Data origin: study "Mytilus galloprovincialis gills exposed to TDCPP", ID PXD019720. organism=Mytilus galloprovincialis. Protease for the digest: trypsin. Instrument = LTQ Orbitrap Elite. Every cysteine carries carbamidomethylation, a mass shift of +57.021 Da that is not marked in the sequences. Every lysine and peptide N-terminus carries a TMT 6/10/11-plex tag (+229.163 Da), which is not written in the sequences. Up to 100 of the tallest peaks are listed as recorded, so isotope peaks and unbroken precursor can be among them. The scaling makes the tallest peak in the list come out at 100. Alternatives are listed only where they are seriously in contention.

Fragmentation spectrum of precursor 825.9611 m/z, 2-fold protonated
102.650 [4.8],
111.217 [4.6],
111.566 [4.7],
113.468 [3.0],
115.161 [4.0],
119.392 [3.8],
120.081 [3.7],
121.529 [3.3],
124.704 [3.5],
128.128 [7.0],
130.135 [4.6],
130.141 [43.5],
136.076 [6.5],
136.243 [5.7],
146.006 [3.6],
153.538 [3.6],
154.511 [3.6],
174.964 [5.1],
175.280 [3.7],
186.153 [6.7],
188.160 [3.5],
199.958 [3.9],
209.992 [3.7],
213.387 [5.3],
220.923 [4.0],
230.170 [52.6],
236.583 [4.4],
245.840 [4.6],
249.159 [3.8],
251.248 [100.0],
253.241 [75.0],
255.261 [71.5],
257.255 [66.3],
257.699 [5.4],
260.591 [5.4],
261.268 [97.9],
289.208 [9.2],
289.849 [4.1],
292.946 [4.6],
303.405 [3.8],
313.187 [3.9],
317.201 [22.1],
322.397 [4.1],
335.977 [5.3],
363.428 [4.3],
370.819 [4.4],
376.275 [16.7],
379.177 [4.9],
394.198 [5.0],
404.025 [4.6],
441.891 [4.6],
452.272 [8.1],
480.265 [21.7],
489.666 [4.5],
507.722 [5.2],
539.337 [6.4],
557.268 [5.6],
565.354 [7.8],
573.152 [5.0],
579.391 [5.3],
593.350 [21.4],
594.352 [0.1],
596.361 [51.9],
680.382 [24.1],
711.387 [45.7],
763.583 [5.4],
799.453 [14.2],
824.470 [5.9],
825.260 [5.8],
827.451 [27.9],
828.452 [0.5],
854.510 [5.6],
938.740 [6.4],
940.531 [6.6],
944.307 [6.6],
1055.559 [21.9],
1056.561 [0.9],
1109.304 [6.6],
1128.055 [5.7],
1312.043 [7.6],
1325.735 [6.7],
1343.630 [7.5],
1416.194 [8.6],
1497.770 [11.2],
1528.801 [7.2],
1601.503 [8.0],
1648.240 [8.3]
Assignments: 376.275 -> y1; 539.337 -> y2; 596.361 -> y3; 711.387 -> y4; 317.201 -> b1; 480.265 -> b2; 593.350 -> b3; 680.382 -> b4; 940.531 -> b6; 1055.559 -> b7; 289.208 -> a1; 452.272 -> a2; 565.354 -> a3; 120.081 -> F immonium; 136.076 -> Y immonium; 230.170 -> intact tag; 128.128 -> reporter ion; 130.135 -> reporter ion; 130.141 -> reporter ion; 594.352 -> b3 13C; 1056.561 -> b7 13C
Top candidate: SYLSFLDGYK
Confidence in the match: very high, 99%
Molecular formula: C73[13C]8H121N13[15N]2O21
Monoisotopic mass: 1649.9071 Da
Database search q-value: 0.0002
Source protein: Core-binding (CB) domain-containing protein (MGAL_10B001371, A0A8B6G6U8)
Precursor neutral mass: 1649.908 Da
Order not shown by the fragments: F5-L6